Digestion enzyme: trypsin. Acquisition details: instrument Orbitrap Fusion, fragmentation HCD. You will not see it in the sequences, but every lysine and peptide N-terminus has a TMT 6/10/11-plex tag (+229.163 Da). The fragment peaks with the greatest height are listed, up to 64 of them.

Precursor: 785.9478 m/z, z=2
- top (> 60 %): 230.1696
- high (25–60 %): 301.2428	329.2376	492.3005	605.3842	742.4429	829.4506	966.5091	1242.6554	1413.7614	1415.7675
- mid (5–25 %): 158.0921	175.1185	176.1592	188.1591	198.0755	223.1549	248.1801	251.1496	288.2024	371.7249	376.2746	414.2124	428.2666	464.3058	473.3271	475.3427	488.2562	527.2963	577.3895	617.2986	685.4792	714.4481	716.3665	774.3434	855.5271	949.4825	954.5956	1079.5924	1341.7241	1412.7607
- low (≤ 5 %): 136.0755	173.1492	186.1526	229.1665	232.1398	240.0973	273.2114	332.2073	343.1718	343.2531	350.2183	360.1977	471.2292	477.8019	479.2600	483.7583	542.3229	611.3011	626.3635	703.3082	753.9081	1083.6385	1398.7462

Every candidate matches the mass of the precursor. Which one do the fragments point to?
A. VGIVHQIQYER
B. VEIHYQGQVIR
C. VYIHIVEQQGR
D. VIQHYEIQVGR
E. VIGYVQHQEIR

Answer: C
How many b and y ions does each candidate match? 3 for A, 4 for B, 21 for C, 4 for D and 4 for E.

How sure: 99%
Interpreted peaks: {"175.1185": "y1", "232.1398": "y2", "360.1977": "y3", "488.2562": "y4", "617.2986": "y5", "716.3665": "y6", "829.4506": "y7", "966.5091": "y8", "483.7583": "y8++", "1079.5924": "y9", "1242.6554": "y10", "329.2376": "b1", "492.3005": "b2", "605.3842": "b3", "742.4429": "b4", "855.5271": "b5", "428.2666": "b5++", "954.5956": "b6", "477.8019": "b6++", "1083.6385": "b7", "542.3229": "b7++", "158.0921": "y1-NH3", "343.1718": "y3-NH3", "471.2292": "y4-NH3", "949.4825": "y8-NH3", "301.2428": "a1", "464.3058": "a2", "577.3895": "a3", "714.4481": "a4", "223.1549": "IH-CO internal", "251.1496": "IH internal", "350.2183": "HIV internal", "414.2124": "YIH internal", "479.2600": "HIVE internal", "527.2963": "YIHI internal", "136.0755": "immonium Y", "230.1696": "intact tag"}